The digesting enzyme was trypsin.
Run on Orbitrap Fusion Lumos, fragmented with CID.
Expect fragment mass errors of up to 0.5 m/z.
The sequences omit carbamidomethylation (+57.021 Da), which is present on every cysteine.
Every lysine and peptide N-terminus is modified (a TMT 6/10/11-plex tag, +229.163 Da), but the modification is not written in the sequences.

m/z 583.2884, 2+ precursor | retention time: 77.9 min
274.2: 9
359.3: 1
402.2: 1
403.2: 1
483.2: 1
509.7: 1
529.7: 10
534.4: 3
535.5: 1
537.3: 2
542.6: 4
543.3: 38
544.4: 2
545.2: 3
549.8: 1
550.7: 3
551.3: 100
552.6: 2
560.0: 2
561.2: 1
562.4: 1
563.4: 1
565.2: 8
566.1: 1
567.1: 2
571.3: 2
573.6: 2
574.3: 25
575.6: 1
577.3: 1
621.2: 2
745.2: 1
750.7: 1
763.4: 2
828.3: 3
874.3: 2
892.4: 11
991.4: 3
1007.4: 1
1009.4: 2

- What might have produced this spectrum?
  EQM(ox)EEVR
Conf.: probable, 95%
Runners-up: nothing close

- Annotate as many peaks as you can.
  274.2 is y2+ | 763.4 is b4+ | 892.4 is b5+ | 991.4 is b6+ | 874.3 is b5-H2O+ | 574.3 is precursor-H2O++

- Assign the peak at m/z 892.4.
  At m/z 892.4: b5+, corresponding to the first 5 residues (EQMEE), charge 1+.

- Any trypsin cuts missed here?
  No, none.